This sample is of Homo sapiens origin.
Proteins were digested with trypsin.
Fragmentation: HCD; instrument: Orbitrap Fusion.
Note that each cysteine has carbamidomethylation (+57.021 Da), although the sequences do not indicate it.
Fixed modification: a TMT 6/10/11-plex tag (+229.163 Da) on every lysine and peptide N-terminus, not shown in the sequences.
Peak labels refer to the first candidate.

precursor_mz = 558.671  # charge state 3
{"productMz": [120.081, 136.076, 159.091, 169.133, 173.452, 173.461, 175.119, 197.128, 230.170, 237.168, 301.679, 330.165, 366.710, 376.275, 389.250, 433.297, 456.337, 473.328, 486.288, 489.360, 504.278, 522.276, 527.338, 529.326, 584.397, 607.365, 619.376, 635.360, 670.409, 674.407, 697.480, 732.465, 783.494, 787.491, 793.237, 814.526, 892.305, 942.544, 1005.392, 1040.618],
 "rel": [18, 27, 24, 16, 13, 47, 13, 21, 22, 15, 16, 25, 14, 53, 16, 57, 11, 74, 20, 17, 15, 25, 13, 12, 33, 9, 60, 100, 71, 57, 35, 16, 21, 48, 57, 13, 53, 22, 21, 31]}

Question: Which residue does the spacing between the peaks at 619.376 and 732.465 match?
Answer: It works out to 113.089, which fits leucine or isoleucine (L/I) (residue mass 113.084).

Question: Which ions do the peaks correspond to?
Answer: Y immonium 136.08 | W immonium 159.09 | whole tag 230.17 | y3-NH3 2+ 301.68 | y1 376.28 | y2 433.30 | b2 522.28 | a3 607.37 | y3 619.38 | b3 635.36 | y4 732.47 | b6 942.54

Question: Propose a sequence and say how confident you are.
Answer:
#1 EYIPPLIWGK | almost certain